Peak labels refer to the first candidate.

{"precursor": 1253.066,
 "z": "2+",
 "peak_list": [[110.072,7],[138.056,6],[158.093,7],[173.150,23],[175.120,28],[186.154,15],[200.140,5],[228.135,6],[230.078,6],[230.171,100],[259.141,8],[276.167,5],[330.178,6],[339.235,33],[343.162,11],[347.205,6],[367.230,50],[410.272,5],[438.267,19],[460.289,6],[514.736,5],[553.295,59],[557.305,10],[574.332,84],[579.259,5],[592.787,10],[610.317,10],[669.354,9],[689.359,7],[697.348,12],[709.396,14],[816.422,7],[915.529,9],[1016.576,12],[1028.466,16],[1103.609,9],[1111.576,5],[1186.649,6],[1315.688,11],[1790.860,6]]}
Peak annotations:
y1+ +R 175.120
y2+ +T 276.167
y3+ +A 347.205
y4+ +L 460.289
y5+ +N 574.332
y6+ +D 689.359
y8+ +IL 915.529
y9+ +T 1016.576
y10+ +S 1103.609
b1+ +(tmt)-H 367.230
b2+ +A 438.267
b3+ +D 553.295
b4+ +G 610.317
b5+ +S 697.348
y1-NH3+ 158.093
y2-NH3+ 259.141
y3-NH3+ 330.178
y5-NH3+ 557.305
y11-CH4SO+ 1186.649
y12-CH4SO+ 1315.688
b8-H3PO4+ 1028.466
a1+ 339.235
a2+ 410.272
a5+ 669.354
internal NL-CO 200.140
internal NL 228.135
internal DN 230.078
internal LDN 343.162
H immonium 110.072
tag ion 230.171
Shortlist:
- (tmt)-HADGSFS(ph)DEM(ox)STILDNLATR: 85%
- (tmt)-HADGS(ph)FSDEM(ox)STILDNLATR: 10%
Localization is not certain.
PTMs: a TMT 6/10/11-plex tag on the N-terminus, phosphorylation on S7 and oxidation on M10
Chemical formula: C98[13C]4H163N27[15N]O41PS
Protein: Pro-glucagon (Gcg, P55095)
Position in protein: 146-165
Observed mass: 2504.117 Da

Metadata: This sample is of Mus musculus origin. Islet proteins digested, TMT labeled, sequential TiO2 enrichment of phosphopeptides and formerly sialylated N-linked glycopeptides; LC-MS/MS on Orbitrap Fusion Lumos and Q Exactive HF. Recorded for this sample: strain: C57BL/6J; material: pancreatic islets.